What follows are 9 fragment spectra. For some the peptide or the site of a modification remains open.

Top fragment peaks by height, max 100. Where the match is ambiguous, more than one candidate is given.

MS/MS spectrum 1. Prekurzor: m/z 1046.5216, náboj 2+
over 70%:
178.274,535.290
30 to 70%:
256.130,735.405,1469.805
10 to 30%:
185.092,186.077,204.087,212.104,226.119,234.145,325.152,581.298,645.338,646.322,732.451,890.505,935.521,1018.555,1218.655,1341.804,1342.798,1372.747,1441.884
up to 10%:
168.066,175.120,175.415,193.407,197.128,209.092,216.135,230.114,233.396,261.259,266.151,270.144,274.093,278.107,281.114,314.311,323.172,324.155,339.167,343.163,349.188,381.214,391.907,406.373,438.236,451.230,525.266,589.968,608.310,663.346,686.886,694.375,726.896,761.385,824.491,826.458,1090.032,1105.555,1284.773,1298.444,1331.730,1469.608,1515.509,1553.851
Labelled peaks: y2 +SK (234.15); y3 +F (381.21); y4 +G (438.24); y5 +P (535.29); y6 +Q (663.35); y9 +ELL (1018.56); y13 (1372.75); y13^2 (686.89); y14 +P (1469.81); y14^2 (735.41); b2 +[Acetyl]-AA (185.09); b3 +A (256.13); b4 +S (343.16); y2-H2O (216.14); y6-H2O (645.34); y6-NH3 (646.32); y14-NH3^2 (726.90); y16-H3PO4^2 (826.46); b4-H2O (325.15); b6-H3PO4 (525.27); b12-H3PO4 (1105.56); b14-H3PO4 (1331.73); internal AAS-H2O (212.10); internal QP (226.12); internal AAS (230.11); internal PPGS (339.17); internal PPGSLE (581.30)
ID: [Acetyl]-AAASVT[Phospho]PPGSLELLQPGFSK 0.95

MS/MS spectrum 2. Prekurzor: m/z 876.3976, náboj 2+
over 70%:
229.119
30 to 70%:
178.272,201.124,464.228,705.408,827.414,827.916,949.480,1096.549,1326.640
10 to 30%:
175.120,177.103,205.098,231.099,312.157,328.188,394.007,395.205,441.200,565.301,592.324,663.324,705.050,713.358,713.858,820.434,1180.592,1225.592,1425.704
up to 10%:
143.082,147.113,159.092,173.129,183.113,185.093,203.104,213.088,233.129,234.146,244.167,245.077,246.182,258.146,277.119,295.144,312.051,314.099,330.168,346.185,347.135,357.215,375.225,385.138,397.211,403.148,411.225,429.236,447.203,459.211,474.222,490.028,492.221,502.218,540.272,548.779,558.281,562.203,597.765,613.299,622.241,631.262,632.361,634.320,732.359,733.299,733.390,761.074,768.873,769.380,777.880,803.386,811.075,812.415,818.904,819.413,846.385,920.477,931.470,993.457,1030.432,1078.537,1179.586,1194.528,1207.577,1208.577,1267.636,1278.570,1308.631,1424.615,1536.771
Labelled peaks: y1 +R (175.12); y3 +GY (395.21); y4 +S[Phospho] (562.20); y6 +IK (803.39); y9 +FED (1194.53); y9^2 (597.77); y11 +TE (1424.62); b2 +VE (229.12); b3 +V (328.19); b4 +T (429.24); b5 +E (558.28); y4-H3PO4 (464.23); y5-H3PO4 (592.32); y6-H3PO4 (705.41); y7-H3PO4 (820.43); y8-H3PO4 (949.48); y8-NH3 (1030.43); y9-H3PO4 (1096.55); y9-H3PO4^2 (548.78); y10-H3PO4 (1225.59); y10-H3PO4^2 (613.30); y11-H3PO4 (1326.64); y12-H3PO4 (1425.70); y12-H3PO4^2 (713.36); y13-H3PO4^2 (777.88); b4-H2O (411.23); b5-H2O (540.27); a2 (201.12); p-H3PO4^2 (827.41); internal TE-CO (203.10); internal TE-H2O (213.09); internal TE (231.10); internal ED (245.08); internal EF (277.12); internal EVT-H2O (312.16); internal EVT (330.17); internal DIK (357.22); internal EVTE (459.21); y12-H3PO4^2+i (713.86); p-H3PO4^2+i (827.92)
ID: VEVTEFEDIKS[Phospho]GYR 0.99

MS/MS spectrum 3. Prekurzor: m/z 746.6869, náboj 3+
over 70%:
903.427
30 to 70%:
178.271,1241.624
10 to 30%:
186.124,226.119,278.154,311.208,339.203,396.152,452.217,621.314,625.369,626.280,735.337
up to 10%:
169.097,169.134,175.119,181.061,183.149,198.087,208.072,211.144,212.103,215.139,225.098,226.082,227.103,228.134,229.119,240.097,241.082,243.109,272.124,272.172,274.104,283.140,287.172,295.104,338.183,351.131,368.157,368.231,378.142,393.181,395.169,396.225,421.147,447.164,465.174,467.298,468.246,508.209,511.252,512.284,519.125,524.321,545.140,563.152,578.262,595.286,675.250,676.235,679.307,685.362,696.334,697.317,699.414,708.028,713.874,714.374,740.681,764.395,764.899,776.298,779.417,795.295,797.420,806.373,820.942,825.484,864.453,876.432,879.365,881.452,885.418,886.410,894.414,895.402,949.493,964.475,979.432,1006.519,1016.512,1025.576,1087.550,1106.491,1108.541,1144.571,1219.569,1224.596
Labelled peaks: y2 +MK (278.15); y3 +D (393.18); y4 +D (508.21); y6 +NL (735.34); y7 +A (806.37); y8 +P (903.43); y8^2 (452.22); y9 +L (1016.51); y10 +A (1087.55); y11 +G (1144.57); y12 +P (1241.62); y13^2 +K (685.36); y14^2 +G (713.87); y15^2 +T (764.40); y16^2 +L (820.94); y17^2 +S (864.45); b2 +QN (243.11); y8-H2O (885.42); y12-NH3 (1224.60); y19-H3PO4^2 (949.49); y20-H3PO4^2 (1006.52); b2-H2O (225.10); b2-NH3 (226.08); b7-NH3 (795.30); b9-H2O (979.43); p-H2O^3 (740.68); internal PA (169.10); internal LP-CO (183.15); internal GK (186.12); internal LP (211.14); internal LT (215.14); internal PGA (226.12); internal NL (228.13); internal LD (229.12); internal PAN (283.14); internal TGK (287.17); internal PGAL (339.20); internal LPAN (396.23); internal PANLD (511.25); internal PANLDD (626.28); y14^2+i (714.37); y15^2+i (764.90)
ID: QNS[Phospho]TSLTGKPGALPANLDDMK 0.60; else QNST[Phospho]SLTGKPGALPANLDDMK 0.30; else QNSTS[Phospho]LTGKPGALPANLDDMK 0.10
The site of the modification is ambiguous.

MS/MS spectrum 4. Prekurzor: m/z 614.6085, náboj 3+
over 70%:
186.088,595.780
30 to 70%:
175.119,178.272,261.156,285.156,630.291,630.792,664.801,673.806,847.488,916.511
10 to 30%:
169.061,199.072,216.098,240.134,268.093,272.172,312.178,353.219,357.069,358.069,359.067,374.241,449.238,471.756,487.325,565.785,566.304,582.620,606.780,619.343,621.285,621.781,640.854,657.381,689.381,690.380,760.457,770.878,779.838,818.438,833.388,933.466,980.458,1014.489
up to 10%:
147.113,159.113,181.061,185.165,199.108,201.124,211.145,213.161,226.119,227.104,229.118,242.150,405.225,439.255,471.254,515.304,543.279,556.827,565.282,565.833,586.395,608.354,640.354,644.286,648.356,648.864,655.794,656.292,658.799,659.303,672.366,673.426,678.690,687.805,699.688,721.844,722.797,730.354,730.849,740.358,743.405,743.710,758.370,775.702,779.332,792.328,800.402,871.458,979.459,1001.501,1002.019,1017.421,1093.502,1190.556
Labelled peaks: y1 +R (175.12); y2 +H (312.18); y3 +H (449.24); y5 +GL (619.34); y6 +A (690.38); y7 +Q (818.44); y8 +D (933.47); y9 +C[Carbamidomethyl] (1093.50); y10 +P (1190.56); y10^2 (595.78); y12^2 +SS[Phospho] (722.80); y13^2 +L (779.33); b2 +AN (186.09); b3 +V (285.16); y11-H3PO4^2 (630.29); y12-H3PO4^2 (673.81); y13-H3PO4^2 (730.35); b2-NH3 (169.06); internal AGL (242.15); y11-H3PO4^2+i (630.79); y13-H3PO4^2+i (730.85); y13^2+i (779.84)
ID: ANVLSS[Phospho]PC[Carbamidomethyl]DQAGLHHR 0.98

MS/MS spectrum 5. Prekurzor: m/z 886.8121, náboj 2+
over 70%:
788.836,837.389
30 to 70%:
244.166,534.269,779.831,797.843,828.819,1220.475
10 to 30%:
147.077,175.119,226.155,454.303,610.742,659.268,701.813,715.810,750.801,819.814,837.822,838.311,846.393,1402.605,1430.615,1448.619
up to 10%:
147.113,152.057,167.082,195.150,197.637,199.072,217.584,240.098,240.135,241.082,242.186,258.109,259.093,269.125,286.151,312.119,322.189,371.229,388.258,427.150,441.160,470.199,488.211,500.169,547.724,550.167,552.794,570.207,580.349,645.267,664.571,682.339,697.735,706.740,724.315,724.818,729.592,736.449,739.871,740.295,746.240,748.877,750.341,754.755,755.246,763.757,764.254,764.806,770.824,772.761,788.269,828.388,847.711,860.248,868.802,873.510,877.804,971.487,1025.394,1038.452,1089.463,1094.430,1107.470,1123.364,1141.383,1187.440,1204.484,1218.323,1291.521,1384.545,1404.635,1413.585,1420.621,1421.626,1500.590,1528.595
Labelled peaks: y1 +R (175.12); y4 +PFD (534.27); y6 +SE (750.34); y10 (1038.45); b2 +ER (286.15); y11-H3PO4 (1107.47); y11-H2O (1187.44); b2-NH3 (269.13); b4-H3PO4 (470.20); b4-H2O (550.17); b11-H3PO4 (1141.38); p-H3PO4^2 (837.82); p-H2O^2 (877.80); p-H3PO4^2+i (838.31)
ID: ERS[Phospho]DS[Phospho]GGSSSEPFDR 0.35; else ERSDS[Phospho]GGS[Phospho]SSEPFDR 0.35; else ERS[Phospho]DSGGS[Phospho]SSEPFDR 0.25
The site of the modification is ambiguous.

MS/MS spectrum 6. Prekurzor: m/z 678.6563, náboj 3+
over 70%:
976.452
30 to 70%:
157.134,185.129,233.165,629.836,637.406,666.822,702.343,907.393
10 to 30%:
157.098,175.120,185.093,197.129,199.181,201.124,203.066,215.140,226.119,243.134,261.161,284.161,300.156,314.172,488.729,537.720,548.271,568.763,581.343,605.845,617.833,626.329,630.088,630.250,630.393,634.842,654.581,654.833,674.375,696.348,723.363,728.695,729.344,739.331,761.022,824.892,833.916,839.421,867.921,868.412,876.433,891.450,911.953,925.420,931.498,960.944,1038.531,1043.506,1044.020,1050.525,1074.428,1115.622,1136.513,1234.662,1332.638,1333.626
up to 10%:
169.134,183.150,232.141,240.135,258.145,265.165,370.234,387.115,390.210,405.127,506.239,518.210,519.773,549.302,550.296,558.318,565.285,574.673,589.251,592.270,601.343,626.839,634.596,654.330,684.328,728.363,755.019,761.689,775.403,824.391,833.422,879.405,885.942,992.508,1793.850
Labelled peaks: -
ID: unassigned

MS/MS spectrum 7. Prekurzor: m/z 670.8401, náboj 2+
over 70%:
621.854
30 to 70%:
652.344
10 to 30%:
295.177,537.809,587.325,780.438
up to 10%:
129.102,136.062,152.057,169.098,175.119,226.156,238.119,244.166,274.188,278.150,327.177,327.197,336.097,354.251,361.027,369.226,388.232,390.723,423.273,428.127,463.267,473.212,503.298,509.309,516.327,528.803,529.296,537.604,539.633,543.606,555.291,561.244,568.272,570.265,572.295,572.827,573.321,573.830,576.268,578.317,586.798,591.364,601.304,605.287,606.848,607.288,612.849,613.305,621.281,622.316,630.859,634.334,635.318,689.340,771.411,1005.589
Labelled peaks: y1 +R (175.12); y5 (555.29); y6 +P (652.34); y7 +K (780.44); y7^2 (390.72); y9 +PK (1005.59); y9^2 (503.30); y10^2 +S[Phospho] (586.80); y11^2 +A (622.32); b2 +PA (169.10); b3 +S[Phospho] (336.10); b5 +PK (561.24); b6 +K (689.34); y6-H2O (634.33); y6-NH3 (635.32); y10-H3PO4^2 (537.81); y11-H3PO4^2 (573.32); y11-H2O^2 (613.31); b3-H3PO4 (238.12); b5-H3PO4 (463.27); b6-H3PO4 (591.36); p-H3PO4^2 (621.85); internal PK (226.16); internal PKK (354.25); y11-H3PO4^2+i (573.83)
ID: PAS[Phospho]PKKPPPGER 0.99

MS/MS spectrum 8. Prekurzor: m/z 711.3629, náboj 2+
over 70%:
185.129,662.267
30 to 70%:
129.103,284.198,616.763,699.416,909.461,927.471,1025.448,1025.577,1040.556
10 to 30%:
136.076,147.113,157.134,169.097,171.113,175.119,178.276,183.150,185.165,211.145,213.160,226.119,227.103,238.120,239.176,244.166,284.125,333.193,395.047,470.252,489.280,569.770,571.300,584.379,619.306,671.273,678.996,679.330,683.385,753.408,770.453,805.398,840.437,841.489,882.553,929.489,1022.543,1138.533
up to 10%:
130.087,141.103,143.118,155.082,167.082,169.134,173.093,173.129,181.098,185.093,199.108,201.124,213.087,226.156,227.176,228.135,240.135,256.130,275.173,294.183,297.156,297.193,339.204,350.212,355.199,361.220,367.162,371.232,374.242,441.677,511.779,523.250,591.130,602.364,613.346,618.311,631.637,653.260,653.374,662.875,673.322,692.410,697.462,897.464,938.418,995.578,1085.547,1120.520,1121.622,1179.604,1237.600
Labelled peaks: y1 +K (147.11); y2 +W (333.19); y3 +H (470.25); y4 +T (571.30); y7 +SS[Phospho]L (938.42); y8 +S (1025.45); y9 +L (1138.53); y9^2 (569.77); y10 +V (1237.60); y10^2 (619.31); b2 +LA (185.13); b3 +V (284.20); y1-H2O (129.10); y1-NH3 (130.09); y6-H3PO4 (753.41); y7-H3PO4 (840.44); y8-H3PO4 (927.47); y9-H3PO4 (1040.56); y9-H2O (1120.52); a2 (157.13); internal AVLS (371.23)
ID: LAVLSSS[Phospho]LTHWK 0.75; else LAVLSS[Phospho]SLTHWK 0.20
The site of the modification is ambiguous.

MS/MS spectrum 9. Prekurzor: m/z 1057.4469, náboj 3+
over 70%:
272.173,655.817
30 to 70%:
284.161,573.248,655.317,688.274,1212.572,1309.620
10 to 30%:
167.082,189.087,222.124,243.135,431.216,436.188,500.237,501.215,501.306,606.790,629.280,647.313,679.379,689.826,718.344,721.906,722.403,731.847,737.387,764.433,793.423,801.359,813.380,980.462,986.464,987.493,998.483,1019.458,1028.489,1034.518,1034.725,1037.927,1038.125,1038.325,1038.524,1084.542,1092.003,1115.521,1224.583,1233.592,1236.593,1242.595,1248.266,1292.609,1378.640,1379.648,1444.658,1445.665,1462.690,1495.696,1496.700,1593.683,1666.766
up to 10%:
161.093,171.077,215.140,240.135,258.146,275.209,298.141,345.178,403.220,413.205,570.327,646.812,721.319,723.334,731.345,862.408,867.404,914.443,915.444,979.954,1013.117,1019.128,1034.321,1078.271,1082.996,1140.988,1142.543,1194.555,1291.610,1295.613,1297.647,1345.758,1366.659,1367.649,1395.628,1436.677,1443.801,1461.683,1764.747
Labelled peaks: y3 +C[Carbamidomethyl]EK (436.19); y4 +H (573.25); y5 +D (688.27); y6 +I (801.36); y7 +I (914.44); y8 +N (1028.49); y9 +S (1115.52); y10 +P (1212.57); y10^2 (606.79); y11 +P (1309.62); y11^2 (655.32); b2 +ST (189.09); b4 +LE (431.22); b15 (1593.68); y2-H2O (258.15); y10-H2O (1194.56); y11-H2O (1291.61); y11-NH3 (1292.61); y12-H3PO4 (1378.64); y12-H3PO4^2 (689.83); b2-H2O (171.08); b3-H2O (284.16); b4-H2O (413.21); b5-H2O (500.24); b6-H2O (629.28); b10-H3PO4 (998.48); b12-H3PO4 (1224.58); b13-H3PO4 (1295.61); b14-H3PO4 (1366.66); b15-H3PO4 (1495.70); a2 (161.09); a4 (403.22); internal TL (215.14); internal LE (243.14); internal PEA (298.14); internal SEK (345.18); y11^2+i (655.82); y7+i (915.44); b14-H3PO4+i (1367.65); y12-H3PO4+i (1379.65); b15-H3PO4+i (1496.70)
ID: STLESEKPGS[Phospho]PEAAETS[Phospho]PPSNIIDHC[Carbamidomethyl]EK 0.90; else STLES[Phospho]EKPGSPEAAETS[Phospho]PPSNIIDHC[Carbamidomethyl]EK 0.10
The site of the modification is ambiguous.

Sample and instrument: The study covers Saccharomyces cerevisiae and Homo sapiens. The mass spectrometer was Orbitrap Fusion Lumos.